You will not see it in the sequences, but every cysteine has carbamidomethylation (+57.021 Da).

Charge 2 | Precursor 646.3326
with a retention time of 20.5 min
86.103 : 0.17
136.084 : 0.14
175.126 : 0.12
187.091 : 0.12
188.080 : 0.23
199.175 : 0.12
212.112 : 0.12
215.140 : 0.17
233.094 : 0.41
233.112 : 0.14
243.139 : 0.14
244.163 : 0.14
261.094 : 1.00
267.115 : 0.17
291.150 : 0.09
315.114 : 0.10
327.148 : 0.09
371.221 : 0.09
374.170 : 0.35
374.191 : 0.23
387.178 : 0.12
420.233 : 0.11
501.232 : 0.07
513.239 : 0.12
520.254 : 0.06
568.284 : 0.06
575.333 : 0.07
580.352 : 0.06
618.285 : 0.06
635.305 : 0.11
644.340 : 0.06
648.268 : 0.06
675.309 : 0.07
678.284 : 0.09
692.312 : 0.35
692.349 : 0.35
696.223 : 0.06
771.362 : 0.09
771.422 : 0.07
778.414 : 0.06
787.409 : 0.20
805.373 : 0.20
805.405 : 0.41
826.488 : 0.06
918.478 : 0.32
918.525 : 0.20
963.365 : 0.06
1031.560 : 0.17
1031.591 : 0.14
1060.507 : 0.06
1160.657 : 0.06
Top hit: MELILGSQSSAR
Confidence: 0.99
Modifications: none; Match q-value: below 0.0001; From protein: Nucleoside triphosphate pyrophosphatase (jhp_1161, Q9ZJY6); Location: 1-12; Taxon: Helicobacter pylori
Peak labels: 175.126 -> y(1)+; 420.233 -> y(4)+; 635.305 -> y(6)+; 692.349 -> y(7)+; 805.405 -> y(8)+; 918.478 -> y(9)+; 1031.591 -> y(10)+; 1160.657 -> y(11)+; 261.094 -> b(2)+; 374.170 -> b(3)+; 618.285 -> y(6)-NH3+; 675.309 -> y(7)-NH3+; 787.409 -> y(8)-H2O+; 233.094 -> a(2)+; 215.140 -> internal EL-CO; 243.139 -> internal EL

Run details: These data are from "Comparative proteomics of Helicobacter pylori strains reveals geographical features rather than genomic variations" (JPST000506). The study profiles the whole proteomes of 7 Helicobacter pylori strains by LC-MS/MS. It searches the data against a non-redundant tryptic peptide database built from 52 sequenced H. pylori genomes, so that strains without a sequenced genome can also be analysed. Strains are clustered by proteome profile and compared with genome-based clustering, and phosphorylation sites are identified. The sample: organism: Helicobacter pylori. The peptides result from digestion with trypsin.